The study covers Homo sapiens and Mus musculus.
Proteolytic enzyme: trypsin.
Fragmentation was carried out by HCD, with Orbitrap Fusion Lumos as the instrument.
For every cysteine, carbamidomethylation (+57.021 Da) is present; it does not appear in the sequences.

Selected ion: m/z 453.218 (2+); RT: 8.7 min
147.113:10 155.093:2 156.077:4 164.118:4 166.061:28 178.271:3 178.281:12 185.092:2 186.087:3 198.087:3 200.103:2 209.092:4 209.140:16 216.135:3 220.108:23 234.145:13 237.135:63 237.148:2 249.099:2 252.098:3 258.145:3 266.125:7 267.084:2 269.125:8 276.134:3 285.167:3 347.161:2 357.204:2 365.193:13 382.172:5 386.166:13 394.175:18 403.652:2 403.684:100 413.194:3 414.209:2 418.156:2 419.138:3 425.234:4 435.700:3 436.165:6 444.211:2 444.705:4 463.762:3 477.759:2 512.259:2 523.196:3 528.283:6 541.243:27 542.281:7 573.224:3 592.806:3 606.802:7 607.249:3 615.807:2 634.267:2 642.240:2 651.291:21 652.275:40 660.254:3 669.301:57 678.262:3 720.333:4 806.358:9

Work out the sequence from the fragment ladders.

With a charge of 2+, the precursor at m/z 453.218 amounts to 904.421 Da as a neutral molecule.

y ladder as read from the C-terminus, with water plus a proton (19.018) as the base:
y1 147.113: +128.095 = K
y2 234.145: +87.032 = S
y3 394.175: +160.030 = C(+57.02)
y4 541.243: +147.068 = F
y5 669.301: +128.058 = Q
y6 806.358: +137.057 = H
Subtract the last y ion from the whole peptide (MH+): 99.07 = V

b ladder from the N-terminus, baseline proton = 1.007:
b2 237.135: +236.128 = a gap that fits H + V (order open)
b3 365.193: +128.058 = Q
b4 512.259: +147.066 = F
Subtracting water and the last b ion from MH+: 375.16 = residues left unassigned

VHQFCSK, calculated mass 904.423 Da, is the peptide that was matched.

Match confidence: very high, 99%
Fragment matches:
147.113 y1
209.140 a2
216.135 y2-H2O
234.145 y2
237.135 b2
266.125 int. HQ
276.134 int. QF
365.193 b3
394.175 y3
403.684 y6++
413.194 int. HQF
436.165 int. QFC
444.211 prec-H2O++
444.705 prec-NH3++
512.259 b4
523.196 int. QFCS
541.243 y4
573.224 int. HQFC
651.291 y5-H2O
652.275 y5-NH3
669.301 y5
806.358 y6